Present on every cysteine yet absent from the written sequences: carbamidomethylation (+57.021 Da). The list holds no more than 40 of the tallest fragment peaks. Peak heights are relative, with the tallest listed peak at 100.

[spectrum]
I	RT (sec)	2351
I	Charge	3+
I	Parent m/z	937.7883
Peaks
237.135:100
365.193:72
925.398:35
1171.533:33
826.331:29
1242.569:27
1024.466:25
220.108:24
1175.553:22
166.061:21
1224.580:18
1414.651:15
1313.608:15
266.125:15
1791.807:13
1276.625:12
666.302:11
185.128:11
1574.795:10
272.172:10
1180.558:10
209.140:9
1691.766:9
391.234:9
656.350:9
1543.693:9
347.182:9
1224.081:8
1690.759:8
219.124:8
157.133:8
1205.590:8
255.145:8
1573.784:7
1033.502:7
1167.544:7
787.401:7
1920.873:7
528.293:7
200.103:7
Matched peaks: {"y2 +PR": 272.172, "y5 +SFC": 666.302, "y6 +C": 826.331, "y7 +V": 925.398, "y8 +V": 1024.466, "y9 +F": 1171.533, "y10 +A": 1242.569, "y11 +A": 1313.608, "y12 +T": 1414.651, "y13 +E": 1543.693, "y14 +F": 1690.759, "y15 +T": 1791.807, "y20 2+": 1175.553, "y21 2+ +P": 1224.081, "b2 +VH": 237.135, "b3 +Q": 365.193, "b6 +PPP": 656.350, "y2-NH3": 255.145, "b2-H2O": 219.124, "b3-H2O": 347.182, "a2": 209.140, "internal HQ": 266.125, "internal PPPV": 391.234, "internal PPPVH": 528.293, "y21 2+ iso1": 1224.580, "y14 iso1": 1691.766}
Call: VHQPPPVHQTFETAAFVVCSFCPR (secure, 99%)
Mods: only the fixed ones | Formula: C127H187N35O34S2 | Monoisotopic mass: 2810.3421 Da | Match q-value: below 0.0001 | Species: Flavobacterium johnsoniae | Precursor neutral mass: 2810.343 Da

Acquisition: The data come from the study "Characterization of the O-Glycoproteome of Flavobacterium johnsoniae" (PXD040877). The sample derives from Flavobacterium johnsoniae UW101. Recorded for this sample: strain: UW101; extract: SDS-PAGE gel bands, trypsin digest. Protease used: trypsin. Instrument: Orbitrap Fusion Lumos.